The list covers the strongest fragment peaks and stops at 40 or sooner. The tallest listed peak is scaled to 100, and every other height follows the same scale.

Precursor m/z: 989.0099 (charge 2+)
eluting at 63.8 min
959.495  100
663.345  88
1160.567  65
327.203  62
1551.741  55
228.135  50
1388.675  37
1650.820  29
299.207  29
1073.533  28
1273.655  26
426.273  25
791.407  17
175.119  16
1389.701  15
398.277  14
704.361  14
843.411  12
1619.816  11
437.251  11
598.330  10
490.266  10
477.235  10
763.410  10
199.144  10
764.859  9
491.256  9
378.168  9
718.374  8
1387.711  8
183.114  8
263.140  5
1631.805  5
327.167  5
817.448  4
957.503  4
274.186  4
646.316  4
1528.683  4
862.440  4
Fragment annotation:
175.119	y1
274.186	y2
437.251	y3
663.345	y5
791.407	y6
862.440	y7
959.495	y8
1073.533	y9
1160.567	y10
1273.655	y11
1388.675	y12
1551.741	y13
1650.820	y14
228.135	b3
327.203	b4
426.273	b5
704.361	b7
817.448	b8
646.316	y5-NH3
299.207	a4
398.277	a5
199.144	internal VV
263.140	internal VY
378.168	internal VYD
477.235	internal VVYD
Interpretation: AGVVVYDISNPAQPEYVR (confidence 99%)
PTMs: none; Elemental formula: C89H137N23O28; Calculated monoisotopic mass: 1976.0003 Da; Intensity explained: 85%; Bond coverage: 14 of 17; Protein match: Lipoprotein (MXAN_5293, Q1D1M8); Location: 315-332

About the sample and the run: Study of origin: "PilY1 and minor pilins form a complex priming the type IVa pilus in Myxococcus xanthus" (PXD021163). The specimen is from Myxococcus xanthus DK 1622. Sample conditions: strain: DK1622 derivative. The digesting enzyme was trypsin. For these measurements the instrument was Q Exactive.